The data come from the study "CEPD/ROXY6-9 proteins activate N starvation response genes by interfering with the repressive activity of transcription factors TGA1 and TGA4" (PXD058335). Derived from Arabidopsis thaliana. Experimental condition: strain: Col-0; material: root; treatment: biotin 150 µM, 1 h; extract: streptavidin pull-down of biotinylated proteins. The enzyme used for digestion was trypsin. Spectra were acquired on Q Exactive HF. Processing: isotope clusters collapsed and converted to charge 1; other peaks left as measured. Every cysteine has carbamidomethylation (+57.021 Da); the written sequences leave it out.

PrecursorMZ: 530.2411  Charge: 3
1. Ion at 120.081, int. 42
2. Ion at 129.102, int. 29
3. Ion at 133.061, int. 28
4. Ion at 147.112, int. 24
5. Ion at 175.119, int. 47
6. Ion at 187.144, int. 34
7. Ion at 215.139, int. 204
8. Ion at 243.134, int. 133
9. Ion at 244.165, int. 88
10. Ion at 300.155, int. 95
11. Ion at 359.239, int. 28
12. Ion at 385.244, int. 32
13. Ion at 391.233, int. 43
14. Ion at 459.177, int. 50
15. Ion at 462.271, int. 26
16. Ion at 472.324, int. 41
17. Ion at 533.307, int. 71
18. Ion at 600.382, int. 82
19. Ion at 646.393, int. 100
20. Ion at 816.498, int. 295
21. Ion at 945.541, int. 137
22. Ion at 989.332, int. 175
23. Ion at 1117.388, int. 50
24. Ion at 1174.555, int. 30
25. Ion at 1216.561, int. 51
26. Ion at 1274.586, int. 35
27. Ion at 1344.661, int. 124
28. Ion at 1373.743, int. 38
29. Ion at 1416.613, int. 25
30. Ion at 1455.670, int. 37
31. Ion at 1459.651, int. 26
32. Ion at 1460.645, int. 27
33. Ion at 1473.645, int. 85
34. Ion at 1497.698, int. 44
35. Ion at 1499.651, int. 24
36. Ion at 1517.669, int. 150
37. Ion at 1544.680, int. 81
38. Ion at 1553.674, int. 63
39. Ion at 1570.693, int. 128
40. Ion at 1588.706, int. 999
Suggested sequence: AGGECLTFDQLALR and a calcium ion in place of two protons (+37.947 Da), position not fixed by the fragments
P(correct): 40%
Assigned peaks: 175.119 [y_1], 359.239 [y_3], 472.324 [y_4], 600.382 [y_5], 1460.645 [y_12], 1517.669 [y_13], 989.332 [b_9], 1117.388 [b_10], 1499.651 [y_13-H2O], 1588.706 [precursor], 120.081 [F immonium]